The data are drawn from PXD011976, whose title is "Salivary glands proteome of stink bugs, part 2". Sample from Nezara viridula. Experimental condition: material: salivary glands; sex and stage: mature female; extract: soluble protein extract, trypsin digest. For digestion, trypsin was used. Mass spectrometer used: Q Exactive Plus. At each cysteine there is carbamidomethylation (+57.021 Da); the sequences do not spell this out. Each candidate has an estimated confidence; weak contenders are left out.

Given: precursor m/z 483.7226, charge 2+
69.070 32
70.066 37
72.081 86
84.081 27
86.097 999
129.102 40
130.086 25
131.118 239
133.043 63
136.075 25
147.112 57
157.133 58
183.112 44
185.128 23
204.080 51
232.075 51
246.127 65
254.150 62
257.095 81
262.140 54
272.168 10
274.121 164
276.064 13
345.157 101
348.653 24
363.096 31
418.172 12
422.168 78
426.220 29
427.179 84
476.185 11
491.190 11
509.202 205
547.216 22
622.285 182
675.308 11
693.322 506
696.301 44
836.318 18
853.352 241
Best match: ICALSCDK [0.99]
Elemental formula: C38H67N11O14S2; Calculated monoisotopic mass: 965.4310 Da; Matched intensity: 81%; Bond coverage: 7 of 7; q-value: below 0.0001; Neutral mass: 965.431 Da; Order taken from the database: none
Peak annotations: 147.112 y1, 262.140 y2, 422.168 y3, 509.202 y4, 622.285 y5, 693.322 y6, 853.352 y7, 427.179 y7(2+), 274.121 b2, 345.157 b3, 129.102 y1-18, 130.086 y1-17, 491.190 y4-18, 675.308 y6-18, 836.318 y7-17, 418.172 y7-18(2+), 246.127 a2, 157.133 internal AL-28, 185.128 internal AL, 204.080 internal CA-28, 232.075 internal CA, 276.064 internal CD, 363.096 internal SCD, 84.081 immonium K-17, 86.097 immonium L/I, 133.043 immonium C(cam)